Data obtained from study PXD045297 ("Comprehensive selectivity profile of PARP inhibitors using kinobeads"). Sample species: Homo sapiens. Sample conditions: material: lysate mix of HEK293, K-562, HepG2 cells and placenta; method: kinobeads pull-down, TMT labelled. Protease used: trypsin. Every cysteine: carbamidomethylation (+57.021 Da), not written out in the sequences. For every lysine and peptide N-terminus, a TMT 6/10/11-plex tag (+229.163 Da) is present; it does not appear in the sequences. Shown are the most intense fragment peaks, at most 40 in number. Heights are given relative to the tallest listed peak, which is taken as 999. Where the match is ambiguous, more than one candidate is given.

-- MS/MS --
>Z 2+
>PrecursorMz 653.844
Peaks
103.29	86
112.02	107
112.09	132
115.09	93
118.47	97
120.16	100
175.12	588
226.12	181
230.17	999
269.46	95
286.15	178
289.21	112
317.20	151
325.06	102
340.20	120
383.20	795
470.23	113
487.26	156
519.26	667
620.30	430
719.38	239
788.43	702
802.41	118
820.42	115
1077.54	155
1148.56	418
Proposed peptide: SSDTVTSPQR (very high)
Molecular formula: C50[13C]4H92N15[15N]O21
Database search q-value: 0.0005
Source protein: Proto-oncogene tyrosine-protein kinase Src (SRC, P12931)
Location: 69-78
Organism: Homo sapiens
Measured neutral mass: 1305.673 Da
Peptide ends: one end was not made by the enzyme
Residues the ladder does not order: S2-D3, S7-Q9
Peak identities: 175.12 [y1] | 487.26 [y4] | 788.43 [y7] | 317.20 [b1] | 519.26 [b3] | 620.30 [b4] | 719.38 [b5] | 820.42 [b6] | 286.15 [y2-NH3] | 383.20 [y3-NH3] | 470.23 [y4-NH3] | 802.41 [b6-H2O] | 289.21 [a1] | 226.12 [internal-PQ] | 112.09 [R-NH3 immonium] | 230.17 [whole tag]